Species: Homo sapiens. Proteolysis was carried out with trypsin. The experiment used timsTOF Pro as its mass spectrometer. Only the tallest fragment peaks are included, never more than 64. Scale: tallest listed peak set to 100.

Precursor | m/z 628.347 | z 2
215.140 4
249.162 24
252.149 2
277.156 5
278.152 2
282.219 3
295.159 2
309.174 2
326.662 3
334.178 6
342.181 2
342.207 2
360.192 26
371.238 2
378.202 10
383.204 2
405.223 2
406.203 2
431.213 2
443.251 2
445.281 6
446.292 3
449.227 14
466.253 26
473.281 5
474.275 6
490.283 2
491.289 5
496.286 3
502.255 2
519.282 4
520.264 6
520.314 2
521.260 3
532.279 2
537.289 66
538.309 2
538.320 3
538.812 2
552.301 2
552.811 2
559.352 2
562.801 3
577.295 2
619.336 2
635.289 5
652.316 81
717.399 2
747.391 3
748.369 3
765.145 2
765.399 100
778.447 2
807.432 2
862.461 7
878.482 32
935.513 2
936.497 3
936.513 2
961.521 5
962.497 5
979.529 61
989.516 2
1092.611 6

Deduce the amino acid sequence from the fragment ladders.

The precursor at m/z 628.347, charge 2+, has a neutral mass of 1254.679 Da.

y ladder (C-terminus first), start = water + proton (19.018):
y? 466.253: +447.235 = an unresolved gap
y? 537.289: +71.036 = A
y? 652.316: +115.027 = D
y? 765.399: +113.083 = L/I
y? 878.482: +113.083 = L/I
y? 979.529: +101.047 = T
y? 1092.611: +113.082 = L/I
Gap from the last y ion to MH+: 163.08 = Y

In the b series, reading runs from the N-terminus and begins at a proton (1.007):
b2 277.156: +276.149 = a gap (could be L/I + Y, in either order)
b3 378.202: +101.046 = T
b4 491.289: +113.087 = L/I

These steps get as far as YLTLLDA{447.235}, leaving the gaps open. Leu and Ile weigh the same, so both are written L.

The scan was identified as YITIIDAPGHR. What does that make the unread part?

PGHR weighs 447.234, for the gap of 447.235.
The whole peptide comes to 1254.672 Da, against 1254.679 measured.

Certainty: 0.99
Peak labels: 765.399 = y7 | 652.316 = y6 | 537.289 = y5 | 979.529 = y9 | 878.482 = y8 | 360.192 = b3-H2O | 466.253 = y4 | 249.162 = a2 | 449.227 = y4-NH3 | 378.202 = b3 | 520.264 = y5-NH3 | 1092.611 = y10 | 635.289 = y6-NH3 | 473.281 = b4-H2O | 962.497 = y9-NH3 | 277.156 = b2 | 491.289 = b4 | 961.521 = y9-H2O | 215.140 = int(IT) | 748.369 = y7-NH3 | 747.391 = y7-H2O | 326.662 = y6++ | 443.251 = int(TIID) | 383.204 = y7++ | 532.279 = b10-H2O++ | 619.336 = precursor-H2O++